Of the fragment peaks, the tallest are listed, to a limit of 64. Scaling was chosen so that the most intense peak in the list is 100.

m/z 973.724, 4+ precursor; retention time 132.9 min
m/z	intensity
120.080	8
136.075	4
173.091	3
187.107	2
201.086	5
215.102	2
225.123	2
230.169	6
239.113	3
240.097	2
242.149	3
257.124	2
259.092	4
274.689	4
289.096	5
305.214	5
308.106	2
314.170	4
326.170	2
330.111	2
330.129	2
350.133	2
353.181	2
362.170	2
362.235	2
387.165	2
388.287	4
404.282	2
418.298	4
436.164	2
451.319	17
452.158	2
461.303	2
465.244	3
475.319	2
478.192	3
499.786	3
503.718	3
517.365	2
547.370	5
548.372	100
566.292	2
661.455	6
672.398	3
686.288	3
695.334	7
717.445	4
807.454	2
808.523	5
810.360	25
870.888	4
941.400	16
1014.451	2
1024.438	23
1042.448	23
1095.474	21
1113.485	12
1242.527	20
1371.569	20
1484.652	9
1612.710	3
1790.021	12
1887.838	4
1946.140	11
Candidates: {"[+304.2071]-C[+57.0215]TEDMTAEELQQFFC[+57.0215]QYGEVVDVFIPK[+304.2071]": "99%"}
Mods: a TMTpro tag on the N-terminus, carbamidomethylation on C1, carbamidomethylation on C15 and a TMTpro tag on K27; Elemental formula: C161[13C]14H265N35[15N]4O54S3; Bond coverage: 16 of 26; Protein: TAR DNA-binding protein 43 (Tardbp, Q921F2); Residues: 198-224; Organism: Mus musculus; Measured neutral mass: 3890.867 Da
Matched peaks:
  451.319 y1
  548.372 y2
  274.689 y2^2
  661.455 y3
  808.523 y4
  465.244 b1
  566.292 b2
  695.334 b3
  810.360 b4
  941.400 b5
  1042.448 b6
  1113.485 b7
  1242.527 b8
  1371.569 b9
  1484.652 b10
  1612.710 b11
  1887.838 b13
  1024.438 b6-H2O
  1095.474 b7-H2O
  1014.451 a6
  173.091 int. TA
  187.107 int. VD-CO
  201.086 int. AE
  215.102 int. VD
  242.149 int. LQ
  257.124 int. QQ
  259.092 int. EE
  289.096 int. C[+57.0215]Q
  308.106 int. FC[+57.0215]
  314.170 int. VVD
  330.129 int. AEE
  350.133 int. YGE
  362.170 int. DVF
  436.164 int. FC[+57.0215]Q
  452.158 int. C[+57.0215]QY
  478.192 int. QYGE
  120.080 imm(F)
  136.075 imm(Y)
  305.214 intact tag

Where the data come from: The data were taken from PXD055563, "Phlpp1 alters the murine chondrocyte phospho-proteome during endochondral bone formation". Sample origin: Mus musculus. Recorded for this sample: material: chondrocytes; extract: total protein (unenriched); fraction: 02. Digest: trypsin. The mass spectrometer was Orbitrap Fusion Lumos.